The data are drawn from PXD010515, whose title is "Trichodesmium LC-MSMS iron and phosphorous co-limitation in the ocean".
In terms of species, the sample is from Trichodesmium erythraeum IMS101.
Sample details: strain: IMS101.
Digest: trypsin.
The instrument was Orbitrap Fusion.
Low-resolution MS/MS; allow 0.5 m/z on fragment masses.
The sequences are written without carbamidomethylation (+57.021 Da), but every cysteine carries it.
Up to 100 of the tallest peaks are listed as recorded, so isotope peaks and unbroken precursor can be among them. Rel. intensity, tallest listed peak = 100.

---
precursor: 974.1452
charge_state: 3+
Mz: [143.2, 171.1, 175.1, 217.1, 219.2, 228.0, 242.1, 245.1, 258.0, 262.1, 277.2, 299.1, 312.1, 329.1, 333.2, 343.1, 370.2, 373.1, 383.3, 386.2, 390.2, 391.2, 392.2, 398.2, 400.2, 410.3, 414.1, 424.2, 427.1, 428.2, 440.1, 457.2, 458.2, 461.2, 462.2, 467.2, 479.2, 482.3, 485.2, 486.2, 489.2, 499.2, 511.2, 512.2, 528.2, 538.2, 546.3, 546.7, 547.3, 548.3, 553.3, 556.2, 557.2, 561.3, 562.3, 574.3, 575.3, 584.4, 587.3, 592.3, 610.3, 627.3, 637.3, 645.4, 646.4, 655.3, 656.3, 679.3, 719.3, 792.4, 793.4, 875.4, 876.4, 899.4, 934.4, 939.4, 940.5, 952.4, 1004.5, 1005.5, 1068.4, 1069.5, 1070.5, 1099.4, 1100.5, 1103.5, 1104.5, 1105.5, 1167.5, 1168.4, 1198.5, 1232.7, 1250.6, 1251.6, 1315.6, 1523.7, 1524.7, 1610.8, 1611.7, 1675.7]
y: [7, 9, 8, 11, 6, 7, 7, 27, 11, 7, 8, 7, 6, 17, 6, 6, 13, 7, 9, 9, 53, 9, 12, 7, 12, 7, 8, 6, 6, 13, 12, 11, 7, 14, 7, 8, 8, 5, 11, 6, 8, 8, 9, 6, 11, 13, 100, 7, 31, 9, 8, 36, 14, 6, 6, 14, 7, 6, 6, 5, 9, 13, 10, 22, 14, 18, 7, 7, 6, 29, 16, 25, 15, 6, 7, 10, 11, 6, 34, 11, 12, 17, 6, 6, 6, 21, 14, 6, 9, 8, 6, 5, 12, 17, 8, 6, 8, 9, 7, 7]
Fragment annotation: 175.1 y1; 262.1 y2; 333.2 y3; 390.2 y4; 489.2 y5; 546.3 y6; 645.4 y7; 792.4 y8; 939.4 y9; 1068.4 y10; 1167.5 y11; 584.4 y11²⁺; 171.1 b2; 242.1 b3; 299.1 b4; 428.2 b5; 499.2 b6; 556.2 b7; 655.3 b8; 899.4 b10; 373.1 y4-NH3; 538.2 b7-H2O; 637.3 b8-H2O; 1315.6 b14-H2O; 143.2 a2; 400.2 a5; 245.1 y2-NH3 or y5²⁺; 528.2 y6-H2O or a7; 627.3 y7-H2O or a8; 391.2 y4+i; 557.2 b7+i; 656.3 b8+i; 793.4 y8+i; 1168.4 y11+i
Matches:
  AVAGEAGVPFFSISGSEFVEM[Oxidation]FVGVGASR: 0.99
Monoisotopic mass: 2919.4113 Da
Precursor mass error: +0.8 ppm
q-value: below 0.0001
Taxon: Trichodesmium erythraeum